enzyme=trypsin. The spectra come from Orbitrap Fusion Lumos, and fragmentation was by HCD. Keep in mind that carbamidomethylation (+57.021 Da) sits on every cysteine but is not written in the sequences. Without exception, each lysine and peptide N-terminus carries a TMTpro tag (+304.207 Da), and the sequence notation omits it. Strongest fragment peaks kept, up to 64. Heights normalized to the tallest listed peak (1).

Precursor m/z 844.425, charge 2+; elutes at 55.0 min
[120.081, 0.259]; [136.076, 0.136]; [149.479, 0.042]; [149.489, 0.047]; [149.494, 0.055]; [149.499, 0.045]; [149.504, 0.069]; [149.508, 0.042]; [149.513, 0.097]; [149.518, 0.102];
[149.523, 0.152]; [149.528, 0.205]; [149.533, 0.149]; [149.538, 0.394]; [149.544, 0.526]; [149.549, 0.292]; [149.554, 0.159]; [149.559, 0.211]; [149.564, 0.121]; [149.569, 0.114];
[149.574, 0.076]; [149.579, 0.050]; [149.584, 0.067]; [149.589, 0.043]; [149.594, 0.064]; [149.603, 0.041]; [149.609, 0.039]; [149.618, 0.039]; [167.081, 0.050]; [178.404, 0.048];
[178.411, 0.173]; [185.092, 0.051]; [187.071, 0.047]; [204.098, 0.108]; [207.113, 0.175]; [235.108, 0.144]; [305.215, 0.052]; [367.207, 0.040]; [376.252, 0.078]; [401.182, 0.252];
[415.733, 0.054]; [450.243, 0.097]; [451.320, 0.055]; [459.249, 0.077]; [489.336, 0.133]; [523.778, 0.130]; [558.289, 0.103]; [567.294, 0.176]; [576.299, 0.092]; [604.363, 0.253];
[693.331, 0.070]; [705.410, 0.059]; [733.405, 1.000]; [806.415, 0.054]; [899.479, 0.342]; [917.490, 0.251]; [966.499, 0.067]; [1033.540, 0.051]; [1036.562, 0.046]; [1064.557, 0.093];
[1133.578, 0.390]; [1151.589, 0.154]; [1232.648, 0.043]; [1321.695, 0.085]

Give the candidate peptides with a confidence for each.
AIDEPSFSVAYAN (99%)

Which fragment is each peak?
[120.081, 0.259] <Imm-F>; [136.076, 0.136] <Imm-Y>; [149.479, 0.042] <?>; [149.489, 0.047] <?>; [149.494, 0.055] <?>; [149.499, 0.045] <?>; [149.504, 0.069] <?>; [149.508, 0.042] <?>; [149.513, 0.097] <?>; [149.518, 0.102] <?>;
[149.523, 0.152] <?>; [149.528, 0.205] <?>; [149.533, 0.149] <?>; [149.538, 0.394] <?>; [149.544, 0.526] <?>; [149.549, 0.292] <?>; [149.554, 0.159] <?>; [149.559, 0.211] <?>; [149.564, 0.121] <?>; [149.569, 0.114] <?>;
[149.574, 0.076] <?>; [149.579, 0.050] <?>; [149.584, 0.067] <?>; [149.589, 0.043] <?>; [149.594, 0.064] <?>; [149.603, 0.041] <?>; [149.609, 0.039] <?>; [149.618, 0.039] <?>; [167.081, 0.050] <?>; [178.404, 0.048] <?>;
[178.411, 0.173] <?>; [185.092, 0.051] <?>; [187.071, 0.047] <y2-17>; [204.098, 0.108] <y2>; [207.113, 0.175] <?>; [235.108, 0.144] <?>; [305.215, 0.052] <tag ion>; [367.207, 0.040] <?>; [376.252, 0.078] <b1>; [401.182, 0.252] <?>;
[415.733, 0.054] <?>; [450.243, 0.097] <?>; [451.320, 0.055] <?>; [459.249, 0.077] <?>; [489.336, 0.133] <b2>; [523.778, 0.130] <?>; [558.289, 0.103] <?>; [567.294, 0.176] <?>; [576.299, 0.092] <?>; [604.363, 0.253] <b3>;
[693.331, 0.070] <?>; [705.410, 0.059] <a4>; [733.405, 1.000] <b4>; [806.415, 0.054] <?>; [899.479, 0.342] <b6-18>; [917.490, 0.251] <b6>; [966.499, 0.067] <?>; [1033.540, 0.051] <?>; [1036.562, 0.046] <a7>; [1064.557, 0.093] <b7>;
[1133.578, 0.390] <b8-18>; [1151.589, 0.154] <b8>; [1232.648, 0.043] <b9-18>; [1321.695, 0.085] <b10>

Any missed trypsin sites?
Missed sites: 0.

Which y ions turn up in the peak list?
y2.